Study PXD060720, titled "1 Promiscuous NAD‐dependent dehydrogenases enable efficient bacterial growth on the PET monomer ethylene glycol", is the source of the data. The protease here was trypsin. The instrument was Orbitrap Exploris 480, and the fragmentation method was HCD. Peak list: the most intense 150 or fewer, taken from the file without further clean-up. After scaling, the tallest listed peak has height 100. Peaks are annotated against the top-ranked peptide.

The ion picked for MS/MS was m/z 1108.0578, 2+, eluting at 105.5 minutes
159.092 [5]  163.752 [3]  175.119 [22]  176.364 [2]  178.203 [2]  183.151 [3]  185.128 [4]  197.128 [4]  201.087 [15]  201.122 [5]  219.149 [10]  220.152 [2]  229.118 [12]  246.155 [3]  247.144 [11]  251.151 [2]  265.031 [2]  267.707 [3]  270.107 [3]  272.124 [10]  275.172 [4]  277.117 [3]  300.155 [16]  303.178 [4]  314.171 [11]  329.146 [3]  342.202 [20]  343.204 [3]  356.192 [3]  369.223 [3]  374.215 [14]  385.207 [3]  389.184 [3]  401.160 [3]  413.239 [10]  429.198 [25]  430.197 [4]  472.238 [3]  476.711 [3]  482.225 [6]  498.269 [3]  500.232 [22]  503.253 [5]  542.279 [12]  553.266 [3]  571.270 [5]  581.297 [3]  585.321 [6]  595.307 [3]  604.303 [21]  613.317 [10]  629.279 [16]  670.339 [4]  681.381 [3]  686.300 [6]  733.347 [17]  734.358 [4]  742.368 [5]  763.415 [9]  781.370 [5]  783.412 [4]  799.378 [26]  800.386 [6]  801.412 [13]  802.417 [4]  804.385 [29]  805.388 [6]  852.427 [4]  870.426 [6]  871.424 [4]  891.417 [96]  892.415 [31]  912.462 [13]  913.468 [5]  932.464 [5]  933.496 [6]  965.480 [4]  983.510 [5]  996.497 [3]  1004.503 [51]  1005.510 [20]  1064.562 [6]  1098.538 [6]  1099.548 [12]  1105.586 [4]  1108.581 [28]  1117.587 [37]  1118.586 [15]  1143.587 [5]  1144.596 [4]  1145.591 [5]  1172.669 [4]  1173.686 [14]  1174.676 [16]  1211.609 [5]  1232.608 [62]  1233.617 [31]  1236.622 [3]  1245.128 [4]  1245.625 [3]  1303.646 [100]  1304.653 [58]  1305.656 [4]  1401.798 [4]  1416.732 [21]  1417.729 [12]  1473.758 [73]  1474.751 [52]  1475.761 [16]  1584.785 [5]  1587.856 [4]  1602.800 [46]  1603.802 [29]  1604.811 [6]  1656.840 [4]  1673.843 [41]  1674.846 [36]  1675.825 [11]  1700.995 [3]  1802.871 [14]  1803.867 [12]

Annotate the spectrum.
175.12 y1; 185.13 LA internal; 201.09 AE internal; 201.12 a2; 229.12 b2; 272.12 AEA internal; 300.16 DLA internal; 303.18 y2; 314.17 LAE internal; 329.15 EAQ internal; 342.20 b3; 343.20 b3 13C; 374.22 y3; 385.21 LAEA internal; 413.24 b4; 429.20 DLAE internal; 503.25 y4; 542.28 b5; 585.32 a6; 595.31 b6-H2O; 604.30 y5; 613.32 b6; 733.35 y6; 742.37 b7; 781.37 b8-H2O; 799.38 b8; 800.39 b8 13C; 804.39 y7; 805.39 y7 13C; 891.42 y8; 892.42 y8 13C; 912.46 b9; 913.47 b9 13C; 965.48 b10-H2O; 983.51 b10; 1004.50 y9; 1005.51 y9 13C; 1098.54 b11; 1099.55 precursor-NH3²⁺; 1117.59 y10; 1118.59 y10 13C; 1211.61 b12; 1232.61 y11; 1233.62 y11 13C; 1303.65 y12; 1304.65 y12 13C; 1305.66 y12 13C2; 1416.73 y13; 1417.73 y13 13C; 1473.76 y14; 1474.75 y14 13C; 1475.76 y14 13C2; 1584.79 y15-H2O; 1602.80 y15; 1603.80 y15 13C; 1604.81 y15 13C2; 1673.84 y16; 1674.85 y16 13C; 1802.87 y17; 1803.87 y17 13C

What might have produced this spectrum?
IDLAEAEGLADLLSAETEAQR (confidence 99%)